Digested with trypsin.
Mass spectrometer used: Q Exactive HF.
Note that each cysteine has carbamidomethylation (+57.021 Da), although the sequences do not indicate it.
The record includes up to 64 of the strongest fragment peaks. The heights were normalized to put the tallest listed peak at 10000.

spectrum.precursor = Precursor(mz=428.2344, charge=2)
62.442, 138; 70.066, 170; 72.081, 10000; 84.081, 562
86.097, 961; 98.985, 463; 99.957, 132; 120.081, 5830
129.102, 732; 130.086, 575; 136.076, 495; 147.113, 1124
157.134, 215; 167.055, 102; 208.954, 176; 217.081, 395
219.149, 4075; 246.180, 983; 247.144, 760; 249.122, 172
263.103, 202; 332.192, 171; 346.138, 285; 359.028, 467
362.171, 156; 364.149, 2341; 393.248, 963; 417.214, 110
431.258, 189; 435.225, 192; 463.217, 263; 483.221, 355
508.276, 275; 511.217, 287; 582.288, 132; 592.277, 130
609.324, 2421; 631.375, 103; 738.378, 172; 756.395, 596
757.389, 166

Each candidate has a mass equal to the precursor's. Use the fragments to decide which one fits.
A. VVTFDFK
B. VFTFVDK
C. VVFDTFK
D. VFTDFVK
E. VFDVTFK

VFTDFVK, labeled D. Matched b and y ions: 2 for A, 5 for B, 2 for C, 8 for D and 5 for E.

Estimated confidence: 0.99
Peaks accounted for: imm V 72.08, imm K-NH3 84.08, imm F 120.08, y1-H2O 129.10, y1-NH3 130.09, y1 147.11, internal TD 217.08, a2 219.15, y2 246.18, b2 247.14, internal FT 249.12, internal DF 263.10, internal FTD-H2O 346.14, internal DFV 362.17, internal FTD 364.15, y3 393.25, a4 435.23, b4 463.22, y4 508.28, internal FTDF 511.22, b5-H2O 592.28, y5 609.32, y6-H2O 738.38, y6 756.40